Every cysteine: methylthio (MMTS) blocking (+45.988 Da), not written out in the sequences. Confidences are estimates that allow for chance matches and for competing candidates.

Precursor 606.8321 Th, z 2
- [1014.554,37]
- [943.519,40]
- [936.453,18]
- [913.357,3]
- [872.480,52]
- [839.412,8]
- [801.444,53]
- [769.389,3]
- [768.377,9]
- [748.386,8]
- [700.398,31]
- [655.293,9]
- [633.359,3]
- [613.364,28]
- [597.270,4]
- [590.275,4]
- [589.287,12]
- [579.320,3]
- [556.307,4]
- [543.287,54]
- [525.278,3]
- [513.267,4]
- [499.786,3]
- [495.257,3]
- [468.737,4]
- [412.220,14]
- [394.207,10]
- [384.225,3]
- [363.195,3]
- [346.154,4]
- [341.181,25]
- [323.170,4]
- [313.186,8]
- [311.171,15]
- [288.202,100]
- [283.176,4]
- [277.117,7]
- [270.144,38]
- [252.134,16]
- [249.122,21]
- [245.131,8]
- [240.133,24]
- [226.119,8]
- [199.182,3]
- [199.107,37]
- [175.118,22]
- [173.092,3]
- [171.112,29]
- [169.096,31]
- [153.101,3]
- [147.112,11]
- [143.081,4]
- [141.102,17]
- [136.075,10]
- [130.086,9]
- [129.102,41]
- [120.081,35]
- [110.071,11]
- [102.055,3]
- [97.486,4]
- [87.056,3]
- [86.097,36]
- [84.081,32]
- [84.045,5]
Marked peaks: Imm-L/I = 86.097, int(PA-CO) = 141.102, int(AA) = 143.081, int(PA) = 169.096, a2 = 171.112, int(AT) = 173.092, y1 = 175.118, b2 = 199.107, int(PAA) = 240.133, b3-H2O = 252.134, b3 = 270.144, y2 = 288.202, int(PAAA) = 311.171, a4 = 313.186, b4-H2O = 323.170, b4 = 341.181, a5 = 384.225, b5-H2O = 394.207, b5 = 412.220, b6-H2O = 495.257, b6 = 513.267, y11²⁺ = 556.307, y5 = 613.364, y6 = 700.398, y7 = 801.444, y8 = 872.480, y9 = 943.519, y10 = 1014.554
Shortlist:
- TPAAATSPIDIR 99%
Modified residues: none; Precursor error: -1.1 ppm; Matched intensity: 65%; Cleavages seen: 9 of 11; Protein match: Transcription regulatory protein SNF2 (SNF2, P22082); Position in protein: 1536-1547; Taxon: Saccharomyces cerevisiae; Order taken from the database: P8-D10

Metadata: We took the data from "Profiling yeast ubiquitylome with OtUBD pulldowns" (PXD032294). Sample origin: Saccharomyces cerevisiae. The sample: material: whole cell lysate, affinity pulldown eluate; medium: YPD; time: mid-exponential phase. For digestion, trypsin was used. What were the spectra measured on? Q Exactive.